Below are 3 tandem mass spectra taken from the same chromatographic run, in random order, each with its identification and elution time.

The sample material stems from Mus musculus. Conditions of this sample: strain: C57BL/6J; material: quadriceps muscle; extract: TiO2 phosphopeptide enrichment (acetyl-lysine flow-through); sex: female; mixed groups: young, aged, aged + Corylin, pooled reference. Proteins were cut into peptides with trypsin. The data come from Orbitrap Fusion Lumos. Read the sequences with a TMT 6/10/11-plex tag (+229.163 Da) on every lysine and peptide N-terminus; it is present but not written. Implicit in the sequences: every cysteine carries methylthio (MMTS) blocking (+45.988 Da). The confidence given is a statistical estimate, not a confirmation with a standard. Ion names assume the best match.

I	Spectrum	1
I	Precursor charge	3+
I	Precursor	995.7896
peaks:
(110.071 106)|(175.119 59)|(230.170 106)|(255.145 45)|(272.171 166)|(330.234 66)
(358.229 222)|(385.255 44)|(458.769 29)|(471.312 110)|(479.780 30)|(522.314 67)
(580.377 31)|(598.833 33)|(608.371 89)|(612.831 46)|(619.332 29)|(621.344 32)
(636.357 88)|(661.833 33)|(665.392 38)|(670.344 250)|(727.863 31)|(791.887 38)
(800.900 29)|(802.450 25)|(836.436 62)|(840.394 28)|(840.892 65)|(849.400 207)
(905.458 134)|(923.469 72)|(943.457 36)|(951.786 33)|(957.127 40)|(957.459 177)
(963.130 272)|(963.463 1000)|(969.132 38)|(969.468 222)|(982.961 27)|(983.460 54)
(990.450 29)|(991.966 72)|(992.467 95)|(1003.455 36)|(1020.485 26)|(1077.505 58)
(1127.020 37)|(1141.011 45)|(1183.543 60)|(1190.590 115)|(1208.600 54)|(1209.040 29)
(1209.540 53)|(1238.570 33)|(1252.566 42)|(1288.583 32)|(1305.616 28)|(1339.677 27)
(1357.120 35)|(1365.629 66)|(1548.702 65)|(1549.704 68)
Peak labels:
- y1 +R, 175.119
- y2 +P, 272.171
- y3 +L, 385.255
- y4 +H, 522.314
- y5 +N, 636.357
- y7 +AE, 836.436
- b1 +Q, 358.229
- b2 +L, 471.312
- b3 +H, 608.371
- b4 +G, 665.392
- b5 +H, 802.450
- b6²⁺ +R, 479.780
- b8²⁺ +EH, 612.831
- b9 +D, 1339.677
- b9²⁺, 670.344
- b11²⁺ +NE, 791.887
- b12²⁺ +D, 849.400
- b15²⁺ +LGD, 991.966
- y2-NH3, 255.145
- y5-NH3, 619.332
- y8-H3PO4, 905.458
- y9-H3PO4, 1020.485
- y10-H3PO4, 1077.505
- y11-H3PO4, 1190.590
- y12-H3PO4, 1305.616
- y14-H3PO4, 1548.702
- y21-H3PO4²⁺, 1209.040
- b9-NH3²⁺, 661.833
- b12-H2O²⁺, 840.394
- b12-NH3²⁺, 840.892
- b15-H2O²⁺, 982.961
- b15-NH3²⁺, 983.460
- b19-H3PO4²⁺, 1183.543
- a1, 330.234
- a3, 580.377
- precursor-H3PO4³⁺, 963.130
- immonium H, 110.071
- intact tag, 230.170
- b15²⁺ isotope, 992.467
- y21-H3PO4²⁺ isotope, 1209.540
- y14-H3PO4 isotope, 1549.704
Top hit: QLHGHREHDNEDLGDS(ph)AENHLPR, 99%
Eluted at 27.6 min

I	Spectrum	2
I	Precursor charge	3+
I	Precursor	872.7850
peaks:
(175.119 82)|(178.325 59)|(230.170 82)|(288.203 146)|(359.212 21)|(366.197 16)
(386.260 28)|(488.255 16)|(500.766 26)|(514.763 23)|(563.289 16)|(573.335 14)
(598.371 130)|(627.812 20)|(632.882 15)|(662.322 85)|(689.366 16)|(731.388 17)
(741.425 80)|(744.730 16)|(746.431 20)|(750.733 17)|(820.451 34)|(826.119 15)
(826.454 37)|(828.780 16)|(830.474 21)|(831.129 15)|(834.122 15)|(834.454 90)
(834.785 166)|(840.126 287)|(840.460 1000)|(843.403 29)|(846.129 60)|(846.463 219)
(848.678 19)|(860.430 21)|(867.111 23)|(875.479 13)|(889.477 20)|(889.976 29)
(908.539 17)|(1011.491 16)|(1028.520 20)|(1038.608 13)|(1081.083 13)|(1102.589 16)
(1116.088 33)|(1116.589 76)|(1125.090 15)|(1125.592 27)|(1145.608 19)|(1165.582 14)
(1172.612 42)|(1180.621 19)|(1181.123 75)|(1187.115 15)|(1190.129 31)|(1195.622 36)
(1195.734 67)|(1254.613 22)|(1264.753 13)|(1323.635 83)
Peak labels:
- y1 +R, 175.119
- y2 +I, 288.203
- y5 +GVE, 573.335
- y7 +PA, 741.425
- y9 +PK, 1195.734
- y9²⁺, 598.371
- b1 +E, 359.212
- b2 +E, 488.255
- b4 +SR, 731.388
- b4²⁺, 366.197
- b5 +E, 860.430
- b7 +PA, 1028.520
- b7²⁺, 514.763
- b8²⁺ +P, 563.289
- b9 +E, 1254.613
- b9²⁺, 627.812
- y10-H3PO4, 1264.753
- y10-H3PO4²⁺, 632.882
- b5-NH3, 843.403
- b7-NH3, 1011.491
- b10-H3PO4, 1323.635
- b10-H3PO4²⁺, 662.322
- b12-H3PO4²⁺, 889.477
- b17-H3PO4²⁺, 1116.088
- precursor-H3PO4³⁺, 840.126
- precursor-NH3³⁺, 867.111
- intact tag, 230.170
- b12-H3PO4²⁺ isotope, 889.976
- b17-H3PO4²⁺ isotope, 1116.589
Top hit: EESREPAPES(ph)PKPAGVEIR, 99%
Eluted at 33.9 min

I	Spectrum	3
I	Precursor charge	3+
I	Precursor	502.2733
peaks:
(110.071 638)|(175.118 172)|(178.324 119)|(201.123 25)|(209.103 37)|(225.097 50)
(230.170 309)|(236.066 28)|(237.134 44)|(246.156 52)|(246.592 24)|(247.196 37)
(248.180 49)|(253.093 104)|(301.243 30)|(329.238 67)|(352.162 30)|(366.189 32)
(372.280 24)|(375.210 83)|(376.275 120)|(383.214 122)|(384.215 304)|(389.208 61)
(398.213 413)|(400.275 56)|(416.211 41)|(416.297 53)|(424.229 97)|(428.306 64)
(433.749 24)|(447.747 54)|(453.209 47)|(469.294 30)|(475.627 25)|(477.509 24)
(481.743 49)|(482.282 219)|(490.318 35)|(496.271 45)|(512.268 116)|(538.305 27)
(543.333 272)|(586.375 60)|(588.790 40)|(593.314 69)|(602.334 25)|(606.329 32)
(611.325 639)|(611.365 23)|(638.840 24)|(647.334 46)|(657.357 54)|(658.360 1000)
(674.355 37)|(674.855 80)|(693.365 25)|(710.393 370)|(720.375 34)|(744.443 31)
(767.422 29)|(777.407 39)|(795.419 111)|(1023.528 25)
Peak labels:
- y1 +R, 175.118
- y2 +A, 246.156
- y3 +H, 383.214
- y4 +V, 482.282
- y5 +E, 611.325
- y6 +V, 710.393
- y7²⁺ +H, 424.229
- y8²⁺ +D, 481.743
- y10²⁺ +VD, 588.790
- b1 +V, 329.238
- b2 +V, 428.306
- b3 +D, 543.333
- b4 +D, 658.360
- b5 +H, 795.419
- b5²⁺, 398.213
- b6²⁺ +V, 447.747
- b7 +E, 1023.528
- b7²⁺, 512.268
- y3-NH3, 366.189
- y5-H2O, 593.314
- y6-NH3, 693.365
- b5-H2O, 777.407
- b5-H2O²⁺, 389.208
- a1, 301.243
- a5, 767.422
- precursor-H2O³⁺, 496.271
- int. HA, 209.103
- int. DH-CO, 225.097
- int. HV, 237.134
- int. DH, 253.093
- int. DHV, 352.162
- immonium H, 110.071
- intact tag, 230.170
Top hit: VVDDHVEVHAR, 99%
Eluted at 25.3 min